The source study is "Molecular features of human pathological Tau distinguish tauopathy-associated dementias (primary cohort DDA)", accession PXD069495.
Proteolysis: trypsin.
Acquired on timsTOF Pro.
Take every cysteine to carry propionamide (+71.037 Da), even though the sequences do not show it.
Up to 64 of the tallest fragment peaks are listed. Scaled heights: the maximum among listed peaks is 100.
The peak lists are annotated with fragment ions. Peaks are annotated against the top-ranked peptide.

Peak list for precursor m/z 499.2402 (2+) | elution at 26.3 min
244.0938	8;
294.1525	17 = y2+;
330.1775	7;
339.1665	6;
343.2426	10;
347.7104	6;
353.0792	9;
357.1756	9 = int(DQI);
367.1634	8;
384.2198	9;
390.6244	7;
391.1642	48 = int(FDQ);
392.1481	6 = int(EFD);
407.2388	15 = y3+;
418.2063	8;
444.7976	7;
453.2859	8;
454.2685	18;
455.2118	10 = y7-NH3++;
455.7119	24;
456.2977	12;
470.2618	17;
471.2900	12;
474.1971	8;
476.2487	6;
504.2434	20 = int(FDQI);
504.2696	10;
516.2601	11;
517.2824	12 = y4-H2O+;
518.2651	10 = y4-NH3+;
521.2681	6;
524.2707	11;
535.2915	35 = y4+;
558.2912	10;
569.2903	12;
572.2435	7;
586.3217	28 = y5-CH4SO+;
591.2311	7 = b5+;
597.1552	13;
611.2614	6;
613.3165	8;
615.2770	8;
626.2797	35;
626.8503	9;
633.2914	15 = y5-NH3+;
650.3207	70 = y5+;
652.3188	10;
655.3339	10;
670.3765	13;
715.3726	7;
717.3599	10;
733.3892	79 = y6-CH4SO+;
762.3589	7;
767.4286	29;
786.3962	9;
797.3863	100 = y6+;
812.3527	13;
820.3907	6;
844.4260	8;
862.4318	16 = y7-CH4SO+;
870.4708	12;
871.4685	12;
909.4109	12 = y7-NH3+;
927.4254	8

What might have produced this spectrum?
- AEFDQIM(+15.99)K [confident]